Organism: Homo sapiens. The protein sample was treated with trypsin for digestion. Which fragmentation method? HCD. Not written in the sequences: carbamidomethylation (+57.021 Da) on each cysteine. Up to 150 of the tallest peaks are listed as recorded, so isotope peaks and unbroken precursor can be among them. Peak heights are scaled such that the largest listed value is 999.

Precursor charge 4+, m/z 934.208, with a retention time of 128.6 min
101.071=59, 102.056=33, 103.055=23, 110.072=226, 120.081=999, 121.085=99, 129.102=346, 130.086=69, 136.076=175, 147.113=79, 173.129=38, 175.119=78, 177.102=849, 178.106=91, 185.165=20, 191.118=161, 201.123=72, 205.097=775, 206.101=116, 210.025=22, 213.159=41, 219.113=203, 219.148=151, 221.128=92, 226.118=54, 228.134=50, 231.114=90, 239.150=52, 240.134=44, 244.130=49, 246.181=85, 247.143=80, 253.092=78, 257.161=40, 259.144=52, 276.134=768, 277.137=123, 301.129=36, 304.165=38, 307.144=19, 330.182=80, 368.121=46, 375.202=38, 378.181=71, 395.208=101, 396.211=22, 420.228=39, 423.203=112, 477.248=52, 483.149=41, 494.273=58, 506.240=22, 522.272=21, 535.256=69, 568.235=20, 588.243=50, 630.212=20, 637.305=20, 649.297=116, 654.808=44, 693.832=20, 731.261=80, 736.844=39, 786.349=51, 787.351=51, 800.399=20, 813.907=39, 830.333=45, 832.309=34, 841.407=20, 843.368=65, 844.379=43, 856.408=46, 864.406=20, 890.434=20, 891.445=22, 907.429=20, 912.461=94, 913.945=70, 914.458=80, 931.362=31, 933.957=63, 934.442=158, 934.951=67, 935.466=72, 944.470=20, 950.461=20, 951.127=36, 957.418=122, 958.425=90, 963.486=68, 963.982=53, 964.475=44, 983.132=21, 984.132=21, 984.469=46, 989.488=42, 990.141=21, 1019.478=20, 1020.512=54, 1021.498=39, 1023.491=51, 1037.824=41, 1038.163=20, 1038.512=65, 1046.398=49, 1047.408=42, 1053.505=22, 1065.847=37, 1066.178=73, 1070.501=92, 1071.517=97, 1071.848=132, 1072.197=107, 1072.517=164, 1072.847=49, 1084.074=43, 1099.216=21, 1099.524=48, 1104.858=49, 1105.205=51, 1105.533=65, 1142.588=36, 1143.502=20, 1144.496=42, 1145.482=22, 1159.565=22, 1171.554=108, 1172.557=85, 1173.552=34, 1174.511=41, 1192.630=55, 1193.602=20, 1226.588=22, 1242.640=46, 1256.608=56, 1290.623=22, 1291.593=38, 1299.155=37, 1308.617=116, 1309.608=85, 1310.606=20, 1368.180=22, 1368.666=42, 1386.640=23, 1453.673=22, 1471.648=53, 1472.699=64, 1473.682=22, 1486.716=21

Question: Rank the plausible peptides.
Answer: {"GFAFVTFDDHDTVDKIVVQKYHTINGHNCEVK": "99%"}

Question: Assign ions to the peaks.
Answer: 101.07 is imm. Q | 102.06 is imm. E | 110.07 is imm. H | 120.08 is imm. F | 121.09 is imm. F iso1 | 129.10 is y(1)-H2O | 130.09 is y(1)-NH3 | 136.08 is imm. Y | 147.11 is y(1) | 173.13 is int(VT-CO) | 177.10 is a(2) | 178.11 is a(2) iso1 | 185.17 is int(IV-CO) | 191.12 is int(FA-CO) | 201.12 is int(VT) | 205.10 is b(2) | 206.10 is b(2) iso1 | 213.16 is int(IV) | 219.11 is int(FA) | 219.15 is int(FV-CO) | 228.13 is int(VQ) | 244.13 is int(DK) | 246.18 is y(2) | 247.14 is int(FV) | 253.09 is int(DH) | 257.16 is int(QK) | 276.13 is b(3) | 277.14 is b(3) iso1 | 301.13 is int(YH) | 368.12 is int(DDH) | 395.21 is a(4) | 396.21 is a(4) iso1 | 423.20 is b(4) | 483.15 is int(DDHD) | 494.27 is a(5) | 522.27 is b(5) | 535.26 is y(4) | 649.30 is y(5) | 654.81 is y(11)^2 | 786.35 is y(6) | 787.35 is y(6) iso1 | 800.40 is y(13)^2 | 843.37 is y(7) | 864.41 is y(14)^2 | 913.95 is y(15)^2 | 950.46 is y(24)^3 | 957.42 is y(8) | 958.43 is y(8) iso1 | 963.49 is y(16)^2 | 963.98 is y(16)^2 iso1 | 1037.82 is y(26)^3 | 1038.16 is y(26)^3 iso1 | 1070.50 is y(9) | 1071.52 is y(27)^3 | 1071.85 is y(27)^3 iso1 | 1084.07 is y(18)^2 | 1171.55 is y(10) | 1172.56 is y(10) iso1 | 1173.55 is y(10) iso2 | 1291.59 is y(11)-NH3 | 1299.16 is y(22)^2 | 1308.62 is y(11) | 1453.67 is y(12)-H2O

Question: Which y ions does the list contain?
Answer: y1, y2, y4, y5, y6, y7, y8, y9, y10, y11, y13, y14, y15, y16, y18, y22, y24, y26 and y27.

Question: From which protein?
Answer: Heterogeneous nuclear ribonucleoprotein A3 (HNRNPA3, P51991), residues 168 to 199.